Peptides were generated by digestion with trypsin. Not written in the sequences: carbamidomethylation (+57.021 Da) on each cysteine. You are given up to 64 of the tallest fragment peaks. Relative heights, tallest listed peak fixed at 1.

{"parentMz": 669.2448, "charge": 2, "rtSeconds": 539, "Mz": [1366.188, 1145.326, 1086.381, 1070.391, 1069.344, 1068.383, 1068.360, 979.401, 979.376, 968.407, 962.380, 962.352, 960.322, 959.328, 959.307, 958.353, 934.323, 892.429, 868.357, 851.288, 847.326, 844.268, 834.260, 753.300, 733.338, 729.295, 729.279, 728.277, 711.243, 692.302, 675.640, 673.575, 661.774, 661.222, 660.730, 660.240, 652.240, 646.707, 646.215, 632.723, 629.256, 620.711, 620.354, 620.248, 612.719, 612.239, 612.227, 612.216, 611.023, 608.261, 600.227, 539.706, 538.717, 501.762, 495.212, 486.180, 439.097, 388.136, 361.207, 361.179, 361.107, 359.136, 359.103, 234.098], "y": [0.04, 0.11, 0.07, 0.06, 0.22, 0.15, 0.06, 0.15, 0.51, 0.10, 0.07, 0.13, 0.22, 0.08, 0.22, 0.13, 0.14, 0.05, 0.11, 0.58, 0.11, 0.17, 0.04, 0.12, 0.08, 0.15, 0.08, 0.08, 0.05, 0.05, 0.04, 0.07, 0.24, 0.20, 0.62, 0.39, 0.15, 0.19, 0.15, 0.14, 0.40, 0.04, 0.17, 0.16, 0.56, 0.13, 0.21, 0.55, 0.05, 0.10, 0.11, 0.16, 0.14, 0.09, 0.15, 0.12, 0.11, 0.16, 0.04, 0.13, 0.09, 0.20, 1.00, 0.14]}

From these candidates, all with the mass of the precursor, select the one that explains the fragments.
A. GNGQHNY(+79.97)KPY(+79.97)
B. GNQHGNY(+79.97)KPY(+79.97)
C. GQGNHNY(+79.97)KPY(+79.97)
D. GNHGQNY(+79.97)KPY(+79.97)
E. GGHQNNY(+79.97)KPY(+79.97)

The answer is E. Match counts for b and y ions: 6 for A, 6 for B, 6 for C, 6 for D and 8 for E.

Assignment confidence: probable
Ions assigned: 359.103 -> y2 | 660.730 -> parent-17^2 | 851.288 -> b7 | 612.719 -> y8^2 isotope | 612.216 -> y8^2 | 979.376 -> b8 | 660.240 -> parent-18^2 | 1069.344 -> y7-17 | 844.268 -> y5 | 620.248 -> parent-98^2 | 538.717 -> b9^2 | 234.098 -> b3-18 | 962.352 -> b8-17 | 486.180 -> internal-NY(+79.97)K | 608.261 -> b6 | 1086.381 -> y7 | 834.260 -> b7-17